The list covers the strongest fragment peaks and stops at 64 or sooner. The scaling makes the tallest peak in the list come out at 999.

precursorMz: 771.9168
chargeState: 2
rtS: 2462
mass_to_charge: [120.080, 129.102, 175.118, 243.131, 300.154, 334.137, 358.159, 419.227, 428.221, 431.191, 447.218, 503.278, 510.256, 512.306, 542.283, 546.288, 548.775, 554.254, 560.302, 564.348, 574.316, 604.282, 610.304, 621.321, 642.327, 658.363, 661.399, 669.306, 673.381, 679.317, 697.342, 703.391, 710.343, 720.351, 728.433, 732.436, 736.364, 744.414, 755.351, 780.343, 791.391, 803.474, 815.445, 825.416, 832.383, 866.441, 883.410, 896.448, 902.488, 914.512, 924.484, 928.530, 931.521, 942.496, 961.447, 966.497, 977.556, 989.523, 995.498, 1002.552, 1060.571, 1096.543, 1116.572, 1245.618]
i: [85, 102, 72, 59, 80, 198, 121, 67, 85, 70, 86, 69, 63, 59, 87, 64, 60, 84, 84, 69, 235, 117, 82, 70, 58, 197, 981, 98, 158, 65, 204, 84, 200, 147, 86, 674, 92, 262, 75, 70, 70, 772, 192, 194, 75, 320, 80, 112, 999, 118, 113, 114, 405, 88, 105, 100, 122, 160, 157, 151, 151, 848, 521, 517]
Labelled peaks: 503.278 [y4], 574.316 [y5 +A], 673.381 [y6 +V], 744.414 [y7 +A], 815.445 [y8 +A], 902.488 [y9 +S], 1116.572 [y11 +DV], 1245.618 [y12 +E], 542.283 [b5], 129.102 [y1-H2O], 300.154 [int VAE], 358.159 [int LED]
Top hit: LALEDVSAAVAEVQK (0.99)
Modified residues: none
Molecular formula: C67H115N17O24
Calculated monoisotopic mass: 1541.8301 Da
Precursor error: -7.2 ppm
Protein: Uncharacterized protein (PPAR00522_LOCUS11105, A0A7S0YK74)
Location: 16-30
Neutral mass: 1541.819 Da

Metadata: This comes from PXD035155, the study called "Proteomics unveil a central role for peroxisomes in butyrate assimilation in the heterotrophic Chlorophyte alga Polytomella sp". Source organism: Polytomella sp. SAG 198.80. Conditions of this sample: strain: SAG 198.80; material: cells; medium: HAP medium with acetate (1 gC/L); time: exponential growth phase. Protease for the digest: trypsin. Mass spectrometer: Q Exactive HF.